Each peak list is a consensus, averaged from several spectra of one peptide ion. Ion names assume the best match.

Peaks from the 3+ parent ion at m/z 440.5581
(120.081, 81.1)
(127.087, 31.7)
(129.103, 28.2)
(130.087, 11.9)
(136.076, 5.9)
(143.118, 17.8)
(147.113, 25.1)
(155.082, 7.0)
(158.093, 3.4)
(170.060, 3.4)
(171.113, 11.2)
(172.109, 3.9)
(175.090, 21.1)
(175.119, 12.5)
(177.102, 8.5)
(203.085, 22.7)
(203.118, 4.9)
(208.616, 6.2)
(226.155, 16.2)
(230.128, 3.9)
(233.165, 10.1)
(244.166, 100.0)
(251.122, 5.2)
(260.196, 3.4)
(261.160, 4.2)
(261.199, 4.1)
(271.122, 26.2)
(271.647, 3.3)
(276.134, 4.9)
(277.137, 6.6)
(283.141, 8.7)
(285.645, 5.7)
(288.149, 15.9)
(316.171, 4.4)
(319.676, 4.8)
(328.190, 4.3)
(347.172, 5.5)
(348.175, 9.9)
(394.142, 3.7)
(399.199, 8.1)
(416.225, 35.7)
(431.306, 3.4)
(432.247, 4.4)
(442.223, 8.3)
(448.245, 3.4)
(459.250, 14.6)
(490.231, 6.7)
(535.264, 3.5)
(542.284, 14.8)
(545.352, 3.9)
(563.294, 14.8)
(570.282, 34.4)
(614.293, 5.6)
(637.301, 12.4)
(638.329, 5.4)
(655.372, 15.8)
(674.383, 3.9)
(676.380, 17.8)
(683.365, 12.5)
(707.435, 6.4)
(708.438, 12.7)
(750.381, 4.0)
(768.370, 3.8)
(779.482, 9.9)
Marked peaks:
147.11 y1 +K
244.17 y2 +P
490.23 y4 +MD
637.30 y5 +F
750.38 y6 +L
288.15 b2 +MR
442.22 b4 +PG
570.28 b5 +Q
285.65 b5 2+
683.37 b6 +L
129.10 y1-H2O
130.09 y1-NH3
226.16 y2-H2O
271.12 b2-NH3
542.28 a5
655.37 a6
127.09 int PG-CO
155.08 int PG
233.17 int LF-CO
261.16 int LF
283.14 int PGQ
394.14 int FMD
120.08 imm(F)
First choice: MRPGQLFMDPK, 99%
Calculated monoisotopic mass: 1318.6526 Da; Bond coverage: 7 of 10

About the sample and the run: The origin of the sample is Escherichia coli. The peptide ions were fragmented by HCD.